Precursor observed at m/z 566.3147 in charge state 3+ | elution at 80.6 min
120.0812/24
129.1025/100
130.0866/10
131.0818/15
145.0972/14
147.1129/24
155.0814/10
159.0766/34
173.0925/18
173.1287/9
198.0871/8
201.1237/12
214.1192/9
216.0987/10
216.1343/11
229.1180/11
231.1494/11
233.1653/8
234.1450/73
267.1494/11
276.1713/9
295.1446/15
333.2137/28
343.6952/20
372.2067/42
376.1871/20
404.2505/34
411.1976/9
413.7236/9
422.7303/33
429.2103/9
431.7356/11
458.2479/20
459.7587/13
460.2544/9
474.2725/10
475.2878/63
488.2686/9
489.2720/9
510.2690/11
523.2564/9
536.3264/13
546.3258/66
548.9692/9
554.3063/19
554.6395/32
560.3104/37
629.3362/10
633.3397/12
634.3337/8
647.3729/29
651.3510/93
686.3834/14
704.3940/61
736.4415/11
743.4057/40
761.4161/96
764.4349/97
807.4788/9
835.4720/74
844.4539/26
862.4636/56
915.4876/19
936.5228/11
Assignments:
147.1129 y1 +K
234.1450 y2 +S
333.2137 y3 +V
404.2505 y4 +A
475.2878 y5 +A
546.3258 y6 +A
647.3729 y7 +T
704.3940 y8 +G
761.4161 y9 +G
862.4636 y10 +T
431.7356 y10^2
276.1713 b2 +KF
536.3264 b4 +FL
651.3510 b5 +D
764.4349 b6 +L
835.4720 b7 +A
936.5228 b8 +T
129.1025 y1-H2O
130.0866 y1-NH3
216.1343 y2-H2O
686.3834 y8-H2O
343.6952 y8-H2O^2
743.4057 y9-H2O
372.2067 y9-H2O^2
844.4539 y10-H2O
422.7303 y10-H2O^2
915.4876 y11-H2O
458.2479 y11-H2O^2
629.3362 y14-NH3^2
633.3397 b5-H2O
459.7587 b8-H2O^2
460.2544 b8-NH3^2
488.2686 b9-H2O^2
736.4415 a6
807.4788 a7
560.3104 prec-H2O^3
131.0818 int TG-CO
145.0972 int AT-CO
155.0814 int AT-H2O
159.0766 int TG
173.0925 int AT
198.0871 int TGG-H2O
201.1237 int LD-CO
214.1192 int AAA
216.0987 int TGG
229.1180 int LD
267.1494 int FF-CO
295.1446 int FF
376.1871 int FLD
489.2720 int FLDL
523.2564 int FFLD
120.0812 immonium F
Interpretation: KFFLDLATGGTAAAVSK
How sure: 0.99
Alternatives: none
PTMs: none | Monoisotopic mass: 1695.9196 Da | Mass error: +1.6 ppm | Share of listed intensity explained: 91%

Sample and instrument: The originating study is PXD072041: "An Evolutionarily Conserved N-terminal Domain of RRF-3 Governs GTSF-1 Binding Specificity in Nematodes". The study covers Caenorhabditis briggsae and Pristionchus pacificus. The sample: material: whole animals (gravid adults); genotype: wild type; treatment: IgG control (rabbit IgG); time: adult; extract: immunoprecipitation. Digestion enzyme: trypsin. Precursors were fragmented using HCD; instrument: Q Exactive Plus.